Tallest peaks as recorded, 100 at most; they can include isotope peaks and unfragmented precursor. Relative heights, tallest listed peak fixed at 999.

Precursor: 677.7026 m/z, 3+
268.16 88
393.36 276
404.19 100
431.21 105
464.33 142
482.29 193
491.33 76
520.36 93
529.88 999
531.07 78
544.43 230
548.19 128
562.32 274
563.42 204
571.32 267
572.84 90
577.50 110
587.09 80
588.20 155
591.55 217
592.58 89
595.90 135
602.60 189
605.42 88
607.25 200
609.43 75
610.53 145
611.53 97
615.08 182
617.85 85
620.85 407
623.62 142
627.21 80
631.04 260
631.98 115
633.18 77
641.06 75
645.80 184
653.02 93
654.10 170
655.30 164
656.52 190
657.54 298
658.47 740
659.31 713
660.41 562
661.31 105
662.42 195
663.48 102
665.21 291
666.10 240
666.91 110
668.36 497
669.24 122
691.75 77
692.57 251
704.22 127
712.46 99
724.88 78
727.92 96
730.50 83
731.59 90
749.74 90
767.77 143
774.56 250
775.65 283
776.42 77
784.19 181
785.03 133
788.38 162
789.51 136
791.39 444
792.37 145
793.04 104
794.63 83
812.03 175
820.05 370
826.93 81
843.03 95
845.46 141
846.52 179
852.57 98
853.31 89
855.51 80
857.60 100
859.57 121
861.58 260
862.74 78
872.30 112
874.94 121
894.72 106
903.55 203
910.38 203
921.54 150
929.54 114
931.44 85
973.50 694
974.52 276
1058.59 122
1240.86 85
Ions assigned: 393.36 y3; 464.33 y4; 529.88 y10²⁺; 577.50 y5; 620.85 b12²⁺; 658.47 y13²⁺; 692.57 y6; 727.92 b14²⁺; 791.39 y7; 792.37 y7 13C; 820.05 b16²⁺; 855.51 b17²⁺; 910.38 y17²⁺; 973.50 b9; 974.52 b9 13C; 1058.59 y10; 1240.86 b12
Peptide: VILQDFTGVPAVVDLAAM(+15.99)R [99%]
Intensity explained: 30% | Bond coverage: 9 of 18 | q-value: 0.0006 | Neutral mass: 2030.086 Da

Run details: The sample derives from Ceratopteris richardii. Conditions of this sample: run type: fraction series; material: frond extract; extract: native extract, size exclusion chromatography. The peptides result from digestion with trypsin. The measurements were made on Orbitrap Fusion. MS2 resolution: low (0.5 m/z tolerance).